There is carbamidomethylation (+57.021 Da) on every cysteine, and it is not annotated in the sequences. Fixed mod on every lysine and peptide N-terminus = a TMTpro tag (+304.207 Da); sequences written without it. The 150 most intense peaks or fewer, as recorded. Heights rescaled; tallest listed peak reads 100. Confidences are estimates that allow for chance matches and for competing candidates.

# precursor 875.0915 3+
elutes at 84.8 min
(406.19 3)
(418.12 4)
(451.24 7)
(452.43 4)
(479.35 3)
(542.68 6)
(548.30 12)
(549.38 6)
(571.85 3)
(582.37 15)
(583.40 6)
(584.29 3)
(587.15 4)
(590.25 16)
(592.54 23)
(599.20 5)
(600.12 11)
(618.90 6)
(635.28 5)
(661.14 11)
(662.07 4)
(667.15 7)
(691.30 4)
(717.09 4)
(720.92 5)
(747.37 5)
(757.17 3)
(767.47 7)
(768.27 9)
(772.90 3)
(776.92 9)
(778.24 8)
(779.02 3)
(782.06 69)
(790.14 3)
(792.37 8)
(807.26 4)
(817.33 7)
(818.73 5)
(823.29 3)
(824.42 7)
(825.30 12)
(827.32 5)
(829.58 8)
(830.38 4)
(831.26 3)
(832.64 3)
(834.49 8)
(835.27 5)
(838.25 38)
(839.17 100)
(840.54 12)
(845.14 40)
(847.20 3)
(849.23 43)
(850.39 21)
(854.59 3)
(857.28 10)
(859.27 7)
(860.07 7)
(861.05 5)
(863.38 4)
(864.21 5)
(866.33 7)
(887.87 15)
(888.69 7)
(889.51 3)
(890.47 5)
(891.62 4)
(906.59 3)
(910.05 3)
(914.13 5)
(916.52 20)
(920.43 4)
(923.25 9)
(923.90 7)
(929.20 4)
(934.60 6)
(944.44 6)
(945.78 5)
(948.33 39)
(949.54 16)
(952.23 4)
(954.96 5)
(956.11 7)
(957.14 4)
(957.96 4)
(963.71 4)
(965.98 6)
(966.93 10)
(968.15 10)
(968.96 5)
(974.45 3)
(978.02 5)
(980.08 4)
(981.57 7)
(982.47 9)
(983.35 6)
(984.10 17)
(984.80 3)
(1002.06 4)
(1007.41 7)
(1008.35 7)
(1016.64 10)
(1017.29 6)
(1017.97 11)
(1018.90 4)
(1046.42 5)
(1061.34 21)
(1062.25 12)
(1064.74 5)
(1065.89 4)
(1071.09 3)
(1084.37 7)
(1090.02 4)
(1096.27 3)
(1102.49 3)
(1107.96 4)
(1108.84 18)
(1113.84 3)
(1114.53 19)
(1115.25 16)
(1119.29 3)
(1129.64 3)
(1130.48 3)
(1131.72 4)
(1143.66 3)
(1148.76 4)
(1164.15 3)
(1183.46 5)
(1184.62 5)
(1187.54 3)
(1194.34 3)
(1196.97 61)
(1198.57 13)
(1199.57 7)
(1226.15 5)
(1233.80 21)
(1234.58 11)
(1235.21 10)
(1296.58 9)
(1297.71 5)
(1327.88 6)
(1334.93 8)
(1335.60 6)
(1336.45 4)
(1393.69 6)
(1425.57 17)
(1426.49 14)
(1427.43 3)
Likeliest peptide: TTCCEQVLEHLVGMAGSVDGR (99%)
Modified residues: only the fixed ones | Formula: C101[13C]7H180N30[15N]2O37S3 | Mass error: +0.1 ppm | Share of listed intensity explained: 36% | Bonds covered: 15 of 20 | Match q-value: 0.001 | Source protein: Unconventional myosin-XVIIIb (MYO18B, Q8IUG5) | Residues: 667-687 | Organism: Homo sapiens | Precursor neutral mass: 2622.253 Da | Order not shown by the fragments: T2-C3, G16-D19, G20-R21
Fragment ions: b_1 406.19, y_6 590.25, y_7 661.14, y_7+i 662.07, b_3 667.15, b_10^2 782.06, y_8 792.37, b_4 827.32, y_16^2 834.49, b_11^2 838.25, y_9 849.23, y_9+i 850.39, b_12^2 887.87, b_13^2 916.52, y_10 948.33, b_14^2 982.47, b_15^2 1017.97, y_11 1061.34, y_11+i 1062.25, b_6 1084.37, b_7 1183.46, b_7+i 1184.62, b_19^2 1196.97, y_12 1198.57, y_12+i 1199.57, b_8 1296.58, b_8+i 1297.71, b_9 1425.57, b_9+i 1426.49

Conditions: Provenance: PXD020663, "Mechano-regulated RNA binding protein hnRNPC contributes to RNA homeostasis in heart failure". Sampled organism(s): Homo sapiens. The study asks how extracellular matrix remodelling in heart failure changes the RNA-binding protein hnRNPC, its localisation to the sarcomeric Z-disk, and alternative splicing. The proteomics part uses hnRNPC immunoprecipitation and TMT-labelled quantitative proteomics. enzyme=trypsin. How were the spectra acquired? On Orbitrap Fusion Lumos, using CID. Fragments were measured at unit resolution, so match them within 0.5 m/z.